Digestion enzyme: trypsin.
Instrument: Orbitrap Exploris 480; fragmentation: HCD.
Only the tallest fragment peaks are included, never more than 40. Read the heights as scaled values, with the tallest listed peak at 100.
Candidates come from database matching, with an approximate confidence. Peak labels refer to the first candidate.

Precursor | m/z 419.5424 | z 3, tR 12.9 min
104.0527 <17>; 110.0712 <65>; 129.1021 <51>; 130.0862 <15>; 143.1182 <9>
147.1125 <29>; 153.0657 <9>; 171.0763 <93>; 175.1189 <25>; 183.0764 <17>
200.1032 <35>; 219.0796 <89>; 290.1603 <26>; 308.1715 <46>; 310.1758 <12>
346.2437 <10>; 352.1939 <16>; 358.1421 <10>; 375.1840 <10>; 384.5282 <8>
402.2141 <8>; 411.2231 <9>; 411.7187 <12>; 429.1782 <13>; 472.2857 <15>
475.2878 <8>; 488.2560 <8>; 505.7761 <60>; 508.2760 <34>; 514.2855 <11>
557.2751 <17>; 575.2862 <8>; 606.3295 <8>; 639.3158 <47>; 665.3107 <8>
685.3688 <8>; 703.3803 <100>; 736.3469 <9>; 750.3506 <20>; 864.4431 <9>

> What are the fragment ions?
104.0527 [Imm-M], 110.0712 [Imm-H], 129.1021 [y1-H2O], 130.0862 [y1-NH3], 147.1125 [y1], 219.0796 [a2], 308.1715 [int(GLH)], 346.2437 [y3], 352.1939 [y6^2], 358.1421 [int(PME)], 411.7187 [y7-H2O^2], 429.1782 [int(PMEA)], 475.2878 [y4], 505.7761 [y9^2], 557.2751 [int(PMEAK)], 606.3295 [y5], 685.3688 [y6-H2O], 703.3803 [y6]

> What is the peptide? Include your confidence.
DMGLHPMEAKK [99%]

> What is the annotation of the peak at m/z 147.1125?
The annotation at m/z 147.1125 is y1, which stands for the last residue (K), charge 1+.

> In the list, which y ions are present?
y1, y3, y4, y5, y6 and y9.

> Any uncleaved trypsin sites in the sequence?
No cut occurred after K10, so the count is 1.